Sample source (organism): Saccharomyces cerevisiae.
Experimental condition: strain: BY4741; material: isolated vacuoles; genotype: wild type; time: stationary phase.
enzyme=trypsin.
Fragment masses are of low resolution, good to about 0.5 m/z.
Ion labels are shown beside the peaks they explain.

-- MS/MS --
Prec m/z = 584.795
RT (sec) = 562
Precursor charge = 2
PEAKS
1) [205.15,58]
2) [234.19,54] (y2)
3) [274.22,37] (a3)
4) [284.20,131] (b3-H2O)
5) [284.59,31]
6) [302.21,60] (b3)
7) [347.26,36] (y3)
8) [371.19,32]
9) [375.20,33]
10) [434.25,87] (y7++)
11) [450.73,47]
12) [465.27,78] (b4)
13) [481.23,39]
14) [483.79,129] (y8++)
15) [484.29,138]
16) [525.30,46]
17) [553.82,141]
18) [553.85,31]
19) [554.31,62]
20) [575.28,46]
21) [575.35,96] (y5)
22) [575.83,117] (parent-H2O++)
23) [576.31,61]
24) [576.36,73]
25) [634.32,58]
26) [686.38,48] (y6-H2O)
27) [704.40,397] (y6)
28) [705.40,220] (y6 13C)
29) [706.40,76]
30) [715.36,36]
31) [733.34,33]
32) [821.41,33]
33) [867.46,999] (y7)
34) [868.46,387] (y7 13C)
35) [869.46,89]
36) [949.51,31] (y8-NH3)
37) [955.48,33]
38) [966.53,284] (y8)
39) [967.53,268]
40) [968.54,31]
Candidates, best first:
1) TTVYENNLSK | 99%
Modified residues: none
Formula: C50H81N13O19
Calculated monoisotopic mass: 1167.5772 Da
Intensity explained: 68%
Bond coverage: 6 of 9
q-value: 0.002
Protein: Protein PET10 (PET10, P36139)
Residues: 233-242
Observed mass: 1167.575 Da